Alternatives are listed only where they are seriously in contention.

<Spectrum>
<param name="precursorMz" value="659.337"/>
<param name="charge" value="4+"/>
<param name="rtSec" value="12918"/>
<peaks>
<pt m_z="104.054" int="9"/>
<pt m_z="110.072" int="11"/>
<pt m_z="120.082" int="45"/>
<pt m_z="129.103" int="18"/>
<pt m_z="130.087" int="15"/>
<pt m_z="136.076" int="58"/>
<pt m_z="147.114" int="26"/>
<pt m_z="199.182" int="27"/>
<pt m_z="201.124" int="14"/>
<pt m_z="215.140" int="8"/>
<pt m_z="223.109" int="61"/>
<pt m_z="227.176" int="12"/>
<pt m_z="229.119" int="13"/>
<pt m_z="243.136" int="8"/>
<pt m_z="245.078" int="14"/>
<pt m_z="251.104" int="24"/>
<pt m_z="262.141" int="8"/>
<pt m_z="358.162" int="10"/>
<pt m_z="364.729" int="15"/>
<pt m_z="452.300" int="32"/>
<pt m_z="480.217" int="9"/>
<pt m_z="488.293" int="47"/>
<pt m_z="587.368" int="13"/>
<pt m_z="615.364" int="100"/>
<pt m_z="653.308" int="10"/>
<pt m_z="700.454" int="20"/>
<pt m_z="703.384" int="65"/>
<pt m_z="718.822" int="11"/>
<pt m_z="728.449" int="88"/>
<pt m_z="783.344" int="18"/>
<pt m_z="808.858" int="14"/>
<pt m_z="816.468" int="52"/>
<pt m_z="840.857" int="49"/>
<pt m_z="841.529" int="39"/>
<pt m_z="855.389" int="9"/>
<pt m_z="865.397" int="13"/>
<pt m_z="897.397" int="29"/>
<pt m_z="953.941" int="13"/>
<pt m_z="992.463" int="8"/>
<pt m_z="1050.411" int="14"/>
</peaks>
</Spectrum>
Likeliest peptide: RVPVYILLDEMNAQHFLDM[Oxidation]ADK - 99%
PTMs: oxidation on M19; Intensity explained: 73%; Measured neutral mass: 2633.319 Da; Order taken from the database: R1-V4, N12-Q14, F16-D18, M19-A20
Assigned peaks:
* 147.114 = y1
* 262.141 = y2
* 480.217 = y4
* 855.389 = y7
* 992.463 = y8
* 653.308 = y11(2+)
* 718.822 = y12(2+)
* 783.344 = y13(2+)
* 840.857 = y14(2+)
* 897.397 = y15(2+)
* 953.941 = y16(2+)
* 452.300 = b4
* 615.364 = b5
* 728.449 = b6
* 364.729 = b6(2+)
* 841.529 = b7
* 129.103 = y1-18
* 130.087 = y1-17
* 808.858 = y14-64(2+)
* 865.397 = y15-64(2+)
* 587.368 = a5
* 700.454 = a6
* 199.182 = internal IL-28
* 201.124 = internal LD-28
* 227.176 = internal IL
* 229.119 = internal LD
* 245.078 = internal DE
* 358.162 = internal LDE
* 104.054 = imm. M
* 110.072 = imm. H
* 120.082 = imm. F
* 136.076 = imm. Y

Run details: Sample origin: Homo sapiens. Experimental condition: material: cell line; clinical group: cervical cancer; strain: ME180C13. The sample was digested using trypsin. Ions fragmented via HCD.